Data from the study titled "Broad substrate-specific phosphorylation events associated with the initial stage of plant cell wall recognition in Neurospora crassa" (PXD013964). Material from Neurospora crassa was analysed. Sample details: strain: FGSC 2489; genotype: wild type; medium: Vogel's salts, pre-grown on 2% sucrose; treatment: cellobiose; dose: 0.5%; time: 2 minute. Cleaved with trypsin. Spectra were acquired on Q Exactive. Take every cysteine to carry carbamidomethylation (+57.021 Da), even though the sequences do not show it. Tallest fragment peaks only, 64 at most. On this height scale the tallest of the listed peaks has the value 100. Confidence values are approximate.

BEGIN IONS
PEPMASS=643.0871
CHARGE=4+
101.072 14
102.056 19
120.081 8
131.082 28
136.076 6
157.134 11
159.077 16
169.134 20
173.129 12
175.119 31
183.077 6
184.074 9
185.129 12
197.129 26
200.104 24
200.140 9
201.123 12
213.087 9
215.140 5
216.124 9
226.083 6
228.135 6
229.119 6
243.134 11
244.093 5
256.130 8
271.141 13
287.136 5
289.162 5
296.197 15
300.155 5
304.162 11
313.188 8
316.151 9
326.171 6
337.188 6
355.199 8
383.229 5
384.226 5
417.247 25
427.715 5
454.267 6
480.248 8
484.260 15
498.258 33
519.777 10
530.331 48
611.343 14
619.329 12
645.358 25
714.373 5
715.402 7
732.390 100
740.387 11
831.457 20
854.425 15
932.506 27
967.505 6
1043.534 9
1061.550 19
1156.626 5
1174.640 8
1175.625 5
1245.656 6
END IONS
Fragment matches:
ion	m/z
y1	175.119
y2	304.162
y3	417.247
y4	530.331
y5	645.358
y6	732.390
y7	831.457
y8	932.506
y9	1061.550
y10	1174.640
b2	159.077
b3	256.130
b4	355.199
b5	454.267
y2-NH3	287.136
y6-H2O	714.373
y9-H2O	1043.534
y10-H2O	1156.626
b4-H2O	337.188
a2	131.082
a3	228.135
internal-LA-CO	157.134
internal-PV-CO	169.134
internal-TV-CO	173.129
internal-LA	185.129
internal-PV	197.129
internal-AQ	200.104
internal-TV	201.123
internal-IE-CO	215.140
internal-EN-H2O	226.083
internal-DI	229.119
internal-IE	243.134
internal-EN	244.093
internal-AQA	271.141
internal-PVV	296.197
internal-LAQ	313.188
internal-SDI	316.151
internal-PVVS	383.229
internal-LAQA	384.226
internal-PVVSD	498.258
internal-PVVSDI	611.343
Imm-Q	101.072
Imm-E	102.056
Peptide candidates: {"SAPVVSDIENLAQALETVSDLLER": "99%"}
Mods: none; Calculated mass: 2568.3283 Da; Precursor mass error: -3.5 ppm; Cleavages seen: 14 of 23; Organism: Neurospora crassa; Measured neutral mass: 2568.319 Da